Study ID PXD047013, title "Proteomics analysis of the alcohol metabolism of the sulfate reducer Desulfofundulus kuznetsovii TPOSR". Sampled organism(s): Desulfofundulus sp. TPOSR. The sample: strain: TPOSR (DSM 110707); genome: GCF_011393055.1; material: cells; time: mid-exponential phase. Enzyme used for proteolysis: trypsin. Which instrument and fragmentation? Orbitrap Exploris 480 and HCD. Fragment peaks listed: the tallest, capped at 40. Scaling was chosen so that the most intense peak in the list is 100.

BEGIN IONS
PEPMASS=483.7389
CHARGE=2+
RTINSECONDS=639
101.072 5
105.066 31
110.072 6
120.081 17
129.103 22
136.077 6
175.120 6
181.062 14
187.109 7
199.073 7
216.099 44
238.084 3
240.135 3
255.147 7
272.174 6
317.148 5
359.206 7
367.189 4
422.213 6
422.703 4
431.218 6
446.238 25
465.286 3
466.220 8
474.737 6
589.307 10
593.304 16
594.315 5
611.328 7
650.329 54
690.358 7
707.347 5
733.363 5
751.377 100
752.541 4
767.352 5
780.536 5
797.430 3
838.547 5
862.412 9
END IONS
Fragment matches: 175.120 y_1+, 272.174 y_2+, 359.206 y_3+, 446.238 y_4+, 593.304 y_5+, 650.329 y_6+, 751.377 y_7+, 216.099 b_2+, 317.148 b_3+, 255.147 y_2-NH3+, 733.363 y_7-H2O+, 367.189 y_7-H2O++, 862.412 y_8-NH3+, 431.218 y_8-H2O++, 199.073 b_2-NH3+, 474.737 precursor-H2O++, 101.072 immonium Q, 120.081 immonium F
ID: SQTGFSSPR
Probability: 99%
Not ruled out: none close
Mods: none
Molecular formula: C40H63N13O15
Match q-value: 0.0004
Measured neutral mass: 965.463 Da
Cleavage: one end was not made by the enzyme
Order not shown by the fragments: S1-Q2